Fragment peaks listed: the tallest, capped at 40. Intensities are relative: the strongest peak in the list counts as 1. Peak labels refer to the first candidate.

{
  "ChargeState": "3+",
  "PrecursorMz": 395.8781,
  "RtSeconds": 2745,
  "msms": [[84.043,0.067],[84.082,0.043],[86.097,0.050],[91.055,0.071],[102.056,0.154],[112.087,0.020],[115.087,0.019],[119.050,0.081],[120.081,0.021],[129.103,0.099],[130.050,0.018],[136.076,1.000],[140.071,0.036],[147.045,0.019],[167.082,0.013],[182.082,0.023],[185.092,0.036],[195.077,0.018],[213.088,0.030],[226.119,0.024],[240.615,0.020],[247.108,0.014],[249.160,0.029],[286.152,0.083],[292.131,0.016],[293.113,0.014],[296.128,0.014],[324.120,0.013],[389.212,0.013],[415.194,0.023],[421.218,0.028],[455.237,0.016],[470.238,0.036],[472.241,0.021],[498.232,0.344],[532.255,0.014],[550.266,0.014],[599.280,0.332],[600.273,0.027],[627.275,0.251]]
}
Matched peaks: 182.08 y1 +Y, 455.24 y7²⁺, 292.13 y2-H2O, 293.11 y2-NH3, 389.21 y6-NH3²⁺, 249.16 a2, 472.24 int LDKD, 84.08 immonium K-NH3, 86.10 immonium L/I, 136.08 immonium Y
Putative peptide: YLDKDLKQY (prob. 0.90)
Calculated monoisotopic mass: 1184.6077 Da
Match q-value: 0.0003
Order not shown by the fragments: Y1-L2, D3-Q8

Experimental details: The sample originates from Homo sapiens. Experimental condition: extract: MHC class I immunoprecipitated peptides. Prep note: protease digestion skipped. Tandem mass spectra were obtained on orbitrap.